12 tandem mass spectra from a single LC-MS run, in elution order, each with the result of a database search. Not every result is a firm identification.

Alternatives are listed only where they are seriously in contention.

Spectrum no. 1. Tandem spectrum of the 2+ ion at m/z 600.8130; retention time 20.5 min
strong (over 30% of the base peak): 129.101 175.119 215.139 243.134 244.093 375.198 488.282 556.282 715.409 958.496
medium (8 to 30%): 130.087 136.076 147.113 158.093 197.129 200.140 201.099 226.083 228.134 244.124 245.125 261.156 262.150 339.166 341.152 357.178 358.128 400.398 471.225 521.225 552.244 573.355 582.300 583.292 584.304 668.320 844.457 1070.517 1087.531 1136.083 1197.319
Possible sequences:
- IENENIINNK	0.99
Precursor neutral mass: 1199.611 Da
Peak labels: 129.101 y(1)-H2O+, 130.087 y(1)-NH3+, 147.113 y(1)+, 200.140 int(NI-CO), 215.139 a(2)+, 226.083 int(EN-H2O), 228.134 int(NI), 243.134 b(2)+, 244.093 int(EN), 261.156 y(2)+, 339.166 b(3)-H2O+, 357.178 b(3)+, 375.198 y(3)+, 488.282 y(4)+, 715.409 y(6)+, 844.457 y(7)+, 958.496 y(8)+, 1070.517 y(9)-NH3+, 1087.531 y(9)+

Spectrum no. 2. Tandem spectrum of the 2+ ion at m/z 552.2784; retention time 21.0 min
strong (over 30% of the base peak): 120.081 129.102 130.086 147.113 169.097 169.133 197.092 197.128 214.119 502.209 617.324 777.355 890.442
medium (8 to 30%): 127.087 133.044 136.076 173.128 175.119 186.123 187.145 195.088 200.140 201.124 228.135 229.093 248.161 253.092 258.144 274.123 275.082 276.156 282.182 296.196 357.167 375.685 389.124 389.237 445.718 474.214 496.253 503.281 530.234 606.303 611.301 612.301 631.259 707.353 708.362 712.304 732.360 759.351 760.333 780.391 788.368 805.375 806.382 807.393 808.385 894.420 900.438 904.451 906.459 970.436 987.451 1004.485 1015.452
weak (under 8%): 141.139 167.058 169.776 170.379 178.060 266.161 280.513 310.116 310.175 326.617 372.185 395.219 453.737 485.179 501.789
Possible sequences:
- VNIC[Carbamidomethyl]NNIEK	0.99
Precursor neutral mass: 1102.542 Da
Peak labels: 129.102 y(1)-H2O+, 130.086 y(1)-NH3+, 133.044 Imm-C(cam), 147.113 y(1)+, 186.123 a(2)+, 197.092 b(2)-NH3+, 214.119 b(2)+, 258.144 y(2)-H2O+, 276.156 y(2)+, 310.175 b(3)-NH3+, 389.124 int(C[Carbamidomethyl]NN), 389.237 y(3)+, 445.718 y(7)++, 502.209 int(NIC[Carbamidomethyl]N), 503.281 y(4)+, 617.324 y(5)+, 759.351 y(6)-H2O+, 760.333 y(6)-NH3+, 777.355 y(6)+, 890.442 y(7)+, 987.451 y(8)-NH3+, 1004.485 y(8)+

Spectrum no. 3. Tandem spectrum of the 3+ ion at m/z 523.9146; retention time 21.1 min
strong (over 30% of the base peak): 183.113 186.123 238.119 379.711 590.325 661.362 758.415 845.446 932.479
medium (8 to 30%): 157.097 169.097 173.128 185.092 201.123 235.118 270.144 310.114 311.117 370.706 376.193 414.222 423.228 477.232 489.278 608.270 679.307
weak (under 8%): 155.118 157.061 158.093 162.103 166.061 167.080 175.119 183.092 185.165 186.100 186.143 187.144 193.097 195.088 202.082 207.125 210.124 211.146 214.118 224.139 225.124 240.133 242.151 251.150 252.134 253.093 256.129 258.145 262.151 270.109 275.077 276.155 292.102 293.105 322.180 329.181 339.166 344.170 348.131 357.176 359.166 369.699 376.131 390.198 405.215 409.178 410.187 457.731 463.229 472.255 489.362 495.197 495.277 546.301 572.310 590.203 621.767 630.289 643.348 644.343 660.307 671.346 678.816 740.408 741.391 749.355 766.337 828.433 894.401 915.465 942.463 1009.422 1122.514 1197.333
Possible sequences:
- NVPHLDQSAMSNEK	0.90
Precursor neutral mass: 1568.722 Da
Peak labels: 186.123 a(2)+, 214.118 b(2)+, 258.145 y(2)-H2O+, 276.155 y(2)+, 390.198 y(3)+, 477.232 y(4)+, 608.270 y(5)+, 621.767 y(11)-NH3++, 630.289 y(11)++, 678.816 y(12)++, 679.307 y(6)+, 766.337 y(7)+, 894.401 y(8)+, 1009.422 y(9)+, 1122.514 y(10)+
Probable co-eluting peptide: LSSPATLNSR (2+), giving 175.119 y(1)+, 201.123 b(2)+, 262.151 y(2)+, 376.193 y(3)+, 489.278 y(4)+, 590.325 y(5)+, 661.362 y(6)+, 758.415 y(7)+, 845.446 y(8)+, 932.479 y(9)+

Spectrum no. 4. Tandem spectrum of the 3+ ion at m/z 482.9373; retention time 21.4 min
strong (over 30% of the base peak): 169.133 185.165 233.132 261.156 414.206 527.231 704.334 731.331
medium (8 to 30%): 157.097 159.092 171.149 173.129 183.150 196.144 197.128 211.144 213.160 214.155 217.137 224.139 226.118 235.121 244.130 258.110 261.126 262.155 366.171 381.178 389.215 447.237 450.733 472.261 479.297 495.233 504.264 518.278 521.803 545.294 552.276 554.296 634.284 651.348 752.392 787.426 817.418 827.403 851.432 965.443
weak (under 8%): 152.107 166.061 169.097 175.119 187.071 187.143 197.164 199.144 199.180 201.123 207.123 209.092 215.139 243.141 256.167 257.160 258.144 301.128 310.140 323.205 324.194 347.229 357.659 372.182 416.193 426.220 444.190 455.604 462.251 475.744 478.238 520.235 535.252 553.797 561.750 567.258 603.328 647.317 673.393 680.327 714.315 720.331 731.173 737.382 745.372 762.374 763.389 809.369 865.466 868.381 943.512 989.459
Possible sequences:
- QIVVGVNKM[Oxidation]DTVK	0.90
Precursor neutral mass: 1445.790 Da
Peak labels: 214.155 a(2)+, 224.139 b(2)-H2O+, 323.205 b(3)-H2O+, 324.194 b(3)-NH3+, 347.229 y(3)+, 426.220 y(7)++, 462.251 y(4)+, 472.261 y(9)-CH4SO++, 475.744 y(8)++, 479.297 b(5)-H2O+, 504.264 y(9)++, 545.294 y(10)-NH3++, 553.797 y(10)++, 603.328 y(11)++, 651.348 y(12)-NH3++, 737.382 y(6)+, 787.426 y(7)-CH4SO+, 851.432 y(7)+

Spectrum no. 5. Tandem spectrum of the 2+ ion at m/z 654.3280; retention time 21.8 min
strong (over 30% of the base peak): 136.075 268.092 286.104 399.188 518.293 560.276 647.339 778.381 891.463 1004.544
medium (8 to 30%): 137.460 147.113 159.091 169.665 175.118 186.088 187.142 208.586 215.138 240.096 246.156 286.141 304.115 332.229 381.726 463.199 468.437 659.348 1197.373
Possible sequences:
- DSTLIMEGEGKK	0.99
Precursor neutral mass: 1306.641 Da
Peak labels: 147.113 y(1)+, 187.142 int(TL-CO), 215.138 int(TL), 286.104 b(3)-H2O+, 304.115 b(3)+, 332.229 y(3)+, 399.188 b(4)-H2O+, 518.293 y(5)+, 647.339 y(6)+, 778.381 y(7)+, 891.463 y(8)+, 1004.544 y(9)+

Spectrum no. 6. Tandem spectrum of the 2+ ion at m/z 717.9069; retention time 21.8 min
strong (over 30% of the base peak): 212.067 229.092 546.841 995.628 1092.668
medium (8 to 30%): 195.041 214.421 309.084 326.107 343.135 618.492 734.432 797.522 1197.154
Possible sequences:
- NNNPPTPVNKVIK	0.90
Precursor neutral mass: 1433.799 Da
Peak labels: 212.067 b(2)-NH3+, 229.092 b(2)+, 326.107 b(3)-NH3+, 343.135 b(3)+, 546.841 y(10)++, 797.522 y(7)+, 995.628 y(9)+, 1092.668 y(10)+

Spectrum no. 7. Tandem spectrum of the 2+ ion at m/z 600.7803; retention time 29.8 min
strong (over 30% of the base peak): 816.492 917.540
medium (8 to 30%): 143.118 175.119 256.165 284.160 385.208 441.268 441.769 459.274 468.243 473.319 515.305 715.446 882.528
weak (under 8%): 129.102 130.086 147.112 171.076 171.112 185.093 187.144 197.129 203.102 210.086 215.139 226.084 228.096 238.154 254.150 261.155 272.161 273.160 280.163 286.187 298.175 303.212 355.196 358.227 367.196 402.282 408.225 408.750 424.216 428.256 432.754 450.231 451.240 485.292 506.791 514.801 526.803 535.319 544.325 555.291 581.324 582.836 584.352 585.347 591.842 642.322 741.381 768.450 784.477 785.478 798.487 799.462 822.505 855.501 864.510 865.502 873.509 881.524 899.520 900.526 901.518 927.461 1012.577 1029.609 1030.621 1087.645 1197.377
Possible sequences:
- DGTGEVSFFNK	0.90
Precursor neutral mass: 1199.546 Da
Peak labels: 129.102 y(1)-H2O+, 130.086 y(1)-NH3+, 147.112 y(1)+, 261.155 y(2)+, 408.225 y(3)+, 555.291 y(4)+, 642.322 y(5)+, 741.381 y(6)+, 927.461 y(8)+

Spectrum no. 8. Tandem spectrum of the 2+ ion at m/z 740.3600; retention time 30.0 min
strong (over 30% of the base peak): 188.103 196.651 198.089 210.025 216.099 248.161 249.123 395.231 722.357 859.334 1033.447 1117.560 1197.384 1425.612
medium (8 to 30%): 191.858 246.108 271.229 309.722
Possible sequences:
- NTFEDDHIIFTK	0.90
Precursor neutral mass: 1478.705 Da
Peak labels: 188.103 a(2)+, 198.089 b(2)-H2O+, 216.099 b(2)+, 248.161 y(2)+, 249.123 int(TF), 395.231 y(3)+, 859.334 b(7)+, 1117.560 y(9)+

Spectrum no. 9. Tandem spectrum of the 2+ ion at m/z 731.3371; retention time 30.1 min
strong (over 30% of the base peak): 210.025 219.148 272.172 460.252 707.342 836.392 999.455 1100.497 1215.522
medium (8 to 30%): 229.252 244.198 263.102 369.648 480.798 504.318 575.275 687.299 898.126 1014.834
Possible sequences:
- VFDTYNFDSTPR	0.99
Precursor neutral mass: 1460.660 Da
Peak labels: 219.148 a(2)+, 263.102 int(FD), 272.172 y(2)+, 460.252 y(4)+, 575.275 y(5)+, 836.392 y(7)+, 999.455 y(8)+, 1100.497 y(9)+, 1215.522 y(10)+

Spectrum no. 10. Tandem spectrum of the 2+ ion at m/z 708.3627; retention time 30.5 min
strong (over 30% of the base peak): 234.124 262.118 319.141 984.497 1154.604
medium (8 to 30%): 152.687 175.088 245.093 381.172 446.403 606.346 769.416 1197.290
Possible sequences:
- NFGINTYGTTLSK	0.90
Precursor neutral mass: 1414.711 Da
Peak labels: 234.124 a(2)+, 245.093 b(2)-NH3+, 262.118 b(2)+, 319.141 b(3)+, 606.346 y(6)+, 769.416 y(7)+, 984.497 y(9)+, 1154.604 y(11)+

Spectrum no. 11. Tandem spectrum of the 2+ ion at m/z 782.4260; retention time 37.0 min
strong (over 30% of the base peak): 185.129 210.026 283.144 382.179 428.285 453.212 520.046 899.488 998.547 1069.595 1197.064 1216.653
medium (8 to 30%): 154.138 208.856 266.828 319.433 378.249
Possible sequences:
- LAYFAVVENEPIAK	0.90
Precursor neutral mass: 1562.837 Da
Peak labels: 185.129 b(2)+, 428.285 y(4)+, 453.212 int(AYFA), 899.488 y(8)+, 998.547 y(9)+, 1069.595 y(10)+, 1216.653 y(11)+

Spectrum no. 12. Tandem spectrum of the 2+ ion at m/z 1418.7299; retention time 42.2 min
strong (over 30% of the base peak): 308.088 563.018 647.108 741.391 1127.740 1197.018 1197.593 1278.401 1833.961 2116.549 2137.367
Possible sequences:
- VPYPNGIVYPLPLTDIHNSLAADNDK	0.60
Precursor neutral mass: 2835.445 Da
Peak labels: 741.391 b(7)+, 1197.593 y(11)+, 1833.961 y(17)+

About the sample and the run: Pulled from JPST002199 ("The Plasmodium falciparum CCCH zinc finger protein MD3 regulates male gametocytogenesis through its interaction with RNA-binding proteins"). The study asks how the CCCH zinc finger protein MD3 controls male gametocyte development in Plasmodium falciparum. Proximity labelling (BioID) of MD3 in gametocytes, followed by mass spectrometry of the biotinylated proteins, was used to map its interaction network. Sample conditions: organism: Plasmodium falciparum. enzyme=trypsin. Ion dissociation was performed by HCD.